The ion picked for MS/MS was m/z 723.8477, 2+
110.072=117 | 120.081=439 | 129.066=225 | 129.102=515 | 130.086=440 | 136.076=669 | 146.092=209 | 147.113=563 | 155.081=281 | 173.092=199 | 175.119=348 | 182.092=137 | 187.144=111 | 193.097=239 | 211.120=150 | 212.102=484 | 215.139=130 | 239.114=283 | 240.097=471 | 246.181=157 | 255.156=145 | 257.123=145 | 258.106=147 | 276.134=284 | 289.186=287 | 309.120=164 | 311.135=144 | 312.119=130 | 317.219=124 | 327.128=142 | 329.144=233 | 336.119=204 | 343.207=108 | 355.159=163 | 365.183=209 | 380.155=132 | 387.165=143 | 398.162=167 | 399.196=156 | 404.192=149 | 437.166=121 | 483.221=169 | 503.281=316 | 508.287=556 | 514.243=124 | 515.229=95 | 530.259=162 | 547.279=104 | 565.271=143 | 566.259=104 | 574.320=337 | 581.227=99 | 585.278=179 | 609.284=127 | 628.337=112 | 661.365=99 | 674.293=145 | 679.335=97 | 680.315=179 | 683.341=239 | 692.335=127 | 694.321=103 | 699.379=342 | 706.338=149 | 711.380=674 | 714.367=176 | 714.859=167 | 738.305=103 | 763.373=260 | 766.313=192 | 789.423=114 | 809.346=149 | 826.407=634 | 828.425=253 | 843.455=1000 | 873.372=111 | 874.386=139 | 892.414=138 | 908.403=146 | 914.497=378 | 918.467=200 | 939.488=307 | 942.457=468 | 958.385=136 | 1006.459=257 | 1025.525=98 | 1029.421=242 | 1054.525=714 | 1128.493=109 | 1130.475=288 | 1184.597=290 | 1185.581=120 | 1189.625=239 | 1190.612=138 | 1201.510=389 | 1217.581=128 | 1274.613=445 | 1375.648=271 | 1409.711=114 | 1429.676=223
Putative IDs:
1. ATGYDLDHAGEAVK (0.99)
Calculated mass: 1445.6787 Da
Intensity explained: 38%
Bond coverage: 12 of 13
Species: Apis mellifera
Order taken from the database: G10-E11
Fragment assignments:
y1 147.113
y2 246.181
y3 317.219
y5 503.281
y6 574.320
y7 711.380
y8 826.407
y9 939.488
y10 1054.525
y11 1217.581
y13 1375.648
b2 173.092
b8 873.372
b11 1130.475
b12 1201.510
y1-18 129.102
y1-17 130.086
b2-18 155.081
b3-18 212.102
AGE-18 internal 240.097
AGE internal 258.106
AGEA internal 329.144
GYD internal 336.119
TGYD internal 437.166
imm. H 110.072
imm. Y 136.076
Likely interfering peptide: QQFQAPEQQTLK [z=2] - b2 257.123, b3 404.192, y7 843.455, y8 914.497, y10 1189.625

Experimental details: The biological material was derived from Apis mellifera. The protease here was trypsin. Instrument | Q Exactive.